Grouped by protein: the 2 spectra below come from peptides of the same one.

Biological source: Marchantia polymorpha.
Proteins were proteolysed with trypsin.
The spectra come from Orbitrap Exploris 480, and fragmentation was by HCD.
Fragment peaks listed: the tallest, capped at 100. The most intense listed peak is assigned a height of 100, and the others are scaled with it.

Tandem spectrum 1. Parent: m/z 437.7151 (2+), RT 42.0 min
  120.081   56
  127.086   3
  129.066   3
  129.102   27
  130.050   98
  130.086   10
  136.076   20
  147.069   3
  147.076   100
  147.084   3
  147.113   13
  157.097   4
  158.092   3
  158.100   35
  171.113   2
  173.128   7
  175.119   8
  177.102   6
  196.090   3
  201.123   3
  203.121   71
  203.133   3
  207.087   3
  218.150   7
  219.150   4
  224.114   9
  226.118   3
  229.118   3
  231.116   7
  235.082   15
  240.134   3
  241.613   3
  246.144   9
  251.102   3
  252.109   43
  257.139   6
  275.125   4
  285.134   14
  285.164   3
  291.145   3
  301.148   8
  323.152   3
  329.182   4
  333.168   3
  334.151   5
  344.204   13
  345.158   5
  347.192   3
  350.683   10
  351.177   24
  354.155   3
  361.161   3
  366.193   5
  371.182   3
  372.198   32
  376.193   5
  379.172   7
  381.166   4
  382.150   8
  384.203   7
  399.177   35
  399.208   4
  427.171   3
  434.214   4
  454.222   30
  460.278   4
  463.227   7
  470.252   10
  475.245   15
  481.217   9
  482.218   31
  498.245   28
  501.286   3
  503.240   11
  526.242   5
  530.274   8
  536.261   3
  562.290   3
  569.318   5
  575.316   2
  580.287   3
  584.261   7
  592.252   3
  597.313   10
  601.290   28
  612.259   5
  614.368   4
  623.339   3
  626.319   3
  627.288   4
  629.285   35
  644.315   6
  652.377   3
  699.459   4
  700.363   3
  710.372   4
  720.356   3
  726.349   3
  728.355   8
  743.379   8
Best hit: MVNHFVQ (secure)
Labelled peaks: 147.076 is y1 | 130.050 is y1-NH3 | 203.121 is a2 | 120.081 is imm. F | 252.109 is int. NH | 629.285 is b5 | 399.177 is int. NHF | 372.198 is y6++ | 482.218 is b4 | 454.222 is a4 | 601.290 is a5 | 498.245 is int. VNHF | 351.177 is int. VNH | 285.134 is int. HF | 224.114 is int. NH-CO | 246.144 is y2 | 743.379 is y6 | 728.355 is b6 | 530.274 is y4 | 231.116 is b2 | 384.203 is int. HFV | 644.315 is y5 | 257.139 is int. HF-CO | 345.158 is b3 | 612.259 is b5-NH3 | 627.288 is y5-NH3 | 700.363 is a6 | 726.349 is y6-NH3 | 229.118 is y2-NH3 | 129.066 is y1-H2O | 241.613 is b4++

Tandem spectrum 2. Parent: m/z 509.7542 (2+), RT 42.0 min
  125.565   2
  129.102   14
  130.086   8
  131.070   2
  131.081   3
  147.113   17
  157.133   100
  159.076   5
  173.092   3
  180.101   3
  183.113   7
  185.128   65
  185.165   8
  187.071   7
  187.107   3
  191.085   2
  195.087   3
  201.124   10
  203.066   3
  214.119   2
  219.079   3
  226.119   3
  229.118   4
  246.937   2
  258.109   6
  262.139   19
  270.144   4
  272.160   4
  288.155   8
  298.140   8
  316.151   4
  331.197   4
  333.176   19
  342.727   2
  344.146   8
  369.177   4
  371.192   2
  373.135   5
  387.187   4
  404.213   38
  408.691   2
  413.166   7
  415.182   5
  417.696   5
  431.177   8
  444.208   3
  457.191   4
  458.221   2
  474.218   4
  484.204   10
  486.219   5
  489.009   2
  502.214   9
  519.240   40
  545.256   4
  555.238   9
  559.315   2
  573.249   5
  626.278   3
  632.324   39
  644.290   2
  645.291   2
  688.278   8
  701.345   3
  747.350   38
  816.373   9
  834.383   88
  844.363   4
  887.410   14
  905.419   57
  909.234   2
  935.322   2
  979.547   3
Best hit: IASN(+0.98)LDAADK (secure)
Labelled peaks: 157.133 is a2 | 834.383 is y8 | 185.128 is b2 | 905.419 is y9 | 519.240 is y5 | 632.324 is y6 | 747.350 is y7 | 404.213 is y4 | 262.139 is y2 | 333.176 is y3 | 147.113 is y1 | 887.410 is y9-H2O | 129.102 is y1-H2O | 201.124 is int. N(+0.98)L-CO | 816.373 is y8-H2O | 502.214 is y5-NH3 | 431.177 is int. SN(+0.98)LD | 344.146 is int. N(+0.98)LD | 130.086 is y1-NH3 | 187.071 is int. DA | 258.109 is int. DAA | 417.696 is y8++ | 159.076 is int. AS | 415.182 is int. N(+0.98)LDA | 373.135 is int. DAAD | 316.151 is y3-NH3 | 272.160 is b3 | 369.177 is b4-H2O | 229.118 is int. N(+0.98)L | 387.187 is b4 | 203.066 is int. SN(+0.98) | 444.208 is y9-H2O++ | 131.081 is int. AS-CO | 408.691 is y8-H2O++ | 371.192 is int. LDAA

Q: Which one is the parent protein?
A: Uncharacterized protein (AXG93_3506s1130, A0A176VKF2).

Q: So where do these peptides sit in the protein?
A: MVNHFVQ (243-249), IASNLDAADK (564-573).

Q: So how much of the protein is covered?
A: 17 of 650 residues (3%).